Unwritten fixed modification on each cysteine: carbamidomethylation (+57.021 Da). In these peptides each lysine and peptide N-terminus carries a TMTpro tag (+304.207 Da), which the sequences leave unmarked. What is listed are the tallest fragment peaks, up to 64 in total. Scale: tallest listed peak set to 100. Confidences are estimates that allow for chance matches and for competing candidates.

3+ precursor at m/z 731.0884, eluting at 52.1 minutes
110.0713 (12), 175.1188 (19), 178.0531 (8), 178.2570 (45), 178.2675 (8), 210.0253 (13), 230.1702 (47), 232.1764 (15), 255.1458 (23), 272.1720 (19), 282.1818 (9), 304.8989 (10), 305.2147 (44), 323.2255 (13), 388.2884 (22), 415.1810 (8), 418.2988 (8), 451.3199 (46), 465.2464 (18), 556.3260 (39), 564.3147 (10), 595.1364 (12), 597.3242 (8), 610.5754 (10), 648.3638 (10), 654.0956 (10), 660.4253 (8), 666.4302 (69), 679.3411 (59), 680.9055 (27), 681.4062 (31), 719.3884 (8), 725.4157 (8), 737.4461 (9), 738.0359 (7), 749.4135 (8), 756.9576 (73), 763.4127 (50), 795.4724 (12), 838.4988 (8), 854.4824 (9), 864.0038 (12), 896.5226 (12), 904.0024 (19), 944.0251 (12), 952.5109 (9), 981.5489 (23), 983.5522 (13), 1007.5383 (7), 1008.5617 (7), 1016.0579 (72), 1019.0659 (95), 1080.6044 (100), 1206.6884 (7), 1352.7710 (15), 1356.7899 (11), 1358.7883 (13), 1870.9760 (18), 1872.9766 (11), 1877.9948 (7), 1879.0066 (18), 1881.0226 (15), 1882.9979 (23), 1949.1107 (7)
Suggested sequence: CVDKPSTEPLALPR (prob. 99%)
Precursor mass error: +4.8 ppm; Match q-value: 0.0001
Peak labels: 175.1188 y1 | 272.1720 y2 | 666.4302 y6 | 795.4724 y7 | 896.5226 y8 | 983.5522 y9 | 1080.6044 y10 | 756.9576 y11^2+ | 864.0038 y13^2+ | 465.2464 b1 | 564.3147 b2 | 679.3411 b3 | 556.3260 b4^2+ | 648.3638 b6^2+ | 763.4127 b8^2+ | 904.0024 b11^2+ | 255.1458 y2-NH3 | 725.4157 precursor-NH3^3+ | 282.1818 int PLA | 415.1810 int PSTE | 305.2147 intact tag

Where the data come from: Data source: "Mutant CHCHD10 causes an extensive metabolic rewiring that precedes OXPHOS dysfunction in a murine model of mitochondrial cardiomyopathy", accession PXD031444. The sample derives from Mus musculus. Conditions of this sample: material: heart. enzyme=trypsin. For these measurements the instrument was Orbitrap Fusion Lumos and fragmentation was done by HCD.